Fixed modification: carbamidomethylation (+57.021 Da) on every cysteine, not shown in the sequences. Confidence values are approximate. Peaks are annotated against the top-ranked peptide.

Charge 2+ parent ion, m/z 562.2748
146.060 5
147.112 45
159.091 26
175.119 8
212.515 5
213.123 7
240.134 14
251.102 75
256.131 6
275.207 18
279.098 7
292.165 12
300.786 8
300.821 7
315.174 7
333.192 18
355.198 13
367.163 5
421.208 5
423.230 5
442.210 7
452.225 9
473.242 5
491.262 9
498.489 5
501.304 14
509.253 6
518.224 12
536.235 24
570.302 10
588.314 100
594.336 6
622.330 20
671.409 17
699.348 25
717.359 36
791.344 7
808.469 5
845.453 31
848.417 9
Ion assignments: 147.112 y(1)+ +K | 333.192 y(2)+ +W | 491.262 y(4)+ +GT | 588.314 y(5)+ +P | 717.359 y(6)+ +E | 845.453 y(7)+ +K | 423.230 y(7)++ | 279.098 b(2)+ +DY | 536.235 b(4)+ +KE | 570.302 y(5)-H2O+ | 699.348 y(6)-H2O+ | 518.224 b(4)-H2O+ | 251.102 a(2)+ | 256.131 PGT internal | 292.165 YK internal | 355.198 KEP internal | 421.208 YKE internal | 442.210 PGTW internal | 159.091 Imm-W
Best hit: DYKEPGTWK 99%
PTMs: none | Molecular formula: C52H74N12O16 | Theoretical neutral mass: 1122.5346 Da | Precursor mass error: +0.4 ppm | Explained intensity: 71% | Species: Rattus norvegicus | Neutral mass: 1122.535 Da

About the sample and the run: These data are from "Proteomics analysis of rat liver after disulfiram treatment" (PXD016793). The biological source of the sample is Rattus norvegicus. The peptides come from proteins digested with trypsin. Instrument used: Q Exactive. Fragmentation used: HCD.